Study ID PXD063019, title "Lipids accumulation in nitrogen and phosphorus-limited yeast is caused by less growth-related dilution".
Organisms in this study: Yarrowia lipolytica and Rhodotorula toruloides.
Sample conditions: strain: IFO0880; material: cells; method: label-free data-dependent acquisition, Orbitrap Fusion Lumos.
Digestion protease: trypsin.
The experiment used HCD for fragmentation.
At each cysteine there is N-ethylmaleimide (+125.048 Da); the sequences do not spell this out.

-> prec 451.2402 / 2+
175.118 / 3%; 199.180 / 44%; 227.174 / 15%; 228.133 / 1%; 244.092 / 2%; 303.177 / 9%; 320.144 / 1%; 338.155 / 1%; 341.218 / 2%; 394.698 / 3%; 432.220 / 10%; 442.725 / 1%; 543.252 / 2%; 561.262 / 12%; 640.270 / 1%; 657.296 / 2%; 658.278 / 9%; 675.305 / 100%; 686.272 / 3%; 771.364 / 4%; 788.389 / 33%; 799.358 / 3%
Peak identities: {"175.118": "y1 +R", "303.177": "y3 +GA", "432.220": "y4 +E", "561.262": "y5 +E", "675.305": "y6 +N", "338.155": "y6 2+", "788.389": "y7 +L", "394.698": "y7 2+", "227.174": "b2 +IL", "341.218": "b3 +N", "543.252": "y5-H2O", "657.296": "y6-H2O", "658.278": "y6-NH3", "771.364": "y7-NH3", "199.180": "a2", "442.725": "p-NH3 2+", "228.133": "int(LN)", "244.092": "int(NE)"}
Likeliest peptide: ILNEEGAR (99%)
Modified residues: none
Elemental formula: C37H64N12O14
Measured neutral mass: 900.466 Da
Order not shown by the fragments: G6-A7